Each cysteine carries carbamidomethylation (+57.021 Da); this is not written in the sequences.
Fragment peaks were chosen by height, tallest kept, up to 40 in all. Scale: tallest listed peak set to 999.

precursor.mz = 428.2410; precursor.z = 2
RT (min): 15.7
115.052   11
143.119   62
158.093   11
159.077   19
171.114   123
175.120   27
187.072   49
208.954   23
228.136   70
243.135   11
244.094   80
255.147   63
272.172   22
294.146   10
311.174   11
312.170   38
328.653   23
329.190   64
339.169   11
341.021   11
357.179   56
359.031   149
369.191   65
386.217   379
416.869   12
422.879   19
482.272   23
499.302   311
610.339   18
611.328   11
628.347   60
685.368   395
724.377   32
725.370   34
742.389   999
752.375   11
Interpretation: LGGELGGPR
Estimated confidence: medium, 70%
Close rivals: IGGELGGPR [very low, 25%]
Neutral mass: 854.467 Da
Fragment ions (best match): {"115.05": "GG internal", "143.12": "a2", "158.09": "y1-NH3", "159.08": "GE-CO internal", "171.11": "b2", "175.12": "y1", "187.07": "GE internal", "228.14": "b3", "243.14": "EL internal", "244.09": "GGE internal", "255.15": "y2-NH3", "272.17": "y2", "312.17": "y3-NH3", "339.17": "b4-H2O", "357.18": "b4", "369.19": "y4-NH3", "386.22": "y4", "482.27": "y5-NH3", "499.30": "y5", "610.34": "y6-H2O", "628.35": "y6", "685.37": "y7", "724.38": "y8-H2O", "742.39": "y8"}

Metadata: This one is from Homo sapiens. MS2 fragmentation method: HCD.